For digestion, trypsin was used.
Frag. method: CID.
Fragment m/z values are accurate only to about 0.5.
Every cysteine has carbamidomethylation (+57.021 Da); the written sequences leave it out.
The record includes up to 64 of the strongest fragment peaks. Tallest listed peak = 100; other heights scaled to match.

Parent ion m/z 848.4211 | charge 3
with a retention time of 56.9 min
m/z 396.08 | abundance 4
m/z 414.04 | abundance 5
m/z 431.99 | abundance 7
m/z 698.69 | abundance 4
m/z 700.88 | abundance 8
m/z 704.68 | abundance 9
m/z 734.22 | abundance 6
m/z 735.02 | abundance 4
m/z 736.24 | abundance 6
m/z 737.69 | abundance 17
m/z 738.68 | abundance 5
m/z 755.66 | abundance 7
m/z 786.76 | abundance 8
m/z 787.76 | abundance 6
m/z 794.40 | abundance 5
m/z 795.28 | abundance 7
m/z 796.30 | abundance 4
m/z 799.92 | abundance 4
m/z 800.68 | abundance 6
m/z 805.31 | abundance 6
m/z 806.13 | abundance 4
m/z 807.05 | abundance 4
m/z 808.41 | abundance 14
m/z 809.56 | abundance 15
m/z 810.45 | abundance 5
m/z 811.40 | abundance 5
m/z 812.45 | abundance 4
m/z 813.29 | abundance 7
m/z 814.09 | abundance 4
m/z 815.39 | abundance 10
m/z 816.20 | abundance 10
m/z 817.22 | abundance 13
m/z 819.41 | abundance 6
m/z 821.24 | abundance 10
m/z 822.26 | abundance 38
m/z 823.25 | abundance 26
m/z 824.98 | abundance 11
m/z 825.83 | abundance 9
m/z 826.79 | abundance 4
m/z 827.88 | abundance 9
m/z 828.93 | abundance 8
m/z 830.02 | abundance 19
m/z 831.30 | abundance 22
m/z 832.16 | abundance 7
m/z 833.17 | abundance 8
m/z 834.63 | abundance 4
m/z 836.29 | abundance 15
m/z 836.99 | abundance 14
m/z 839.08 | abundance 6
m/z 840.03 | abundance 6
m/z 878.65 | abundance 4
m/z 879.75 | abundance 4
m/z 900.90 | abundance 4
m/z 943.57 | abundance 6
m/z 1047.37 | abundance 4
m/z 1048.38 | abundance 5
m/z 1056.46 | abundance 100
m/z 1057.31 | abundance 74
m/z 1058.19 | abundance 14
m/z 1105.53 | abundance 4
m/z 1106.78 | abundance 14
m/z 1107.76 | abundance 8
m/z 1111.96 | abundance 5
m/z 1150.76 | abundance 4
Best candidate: AGDSTPEELATATQVHGDYLAIQR [strong]
Elemental formula: C108H171N31O40; Precursor mass error: +4.5 ppm; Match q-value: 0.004; Residues the ladder does not order: A1-D3, S4-T5, P6-L9, T11-A12, T13-R24
Fragment matches:
| m/z | ion |
|---|---|
| 700.88 | y(12)++ |
| 786.76 | y(14)++ |
| 822.26 | y(15)++ |
| 1056.46 | y(19)++ |
| 1150.76 | y(21)++ |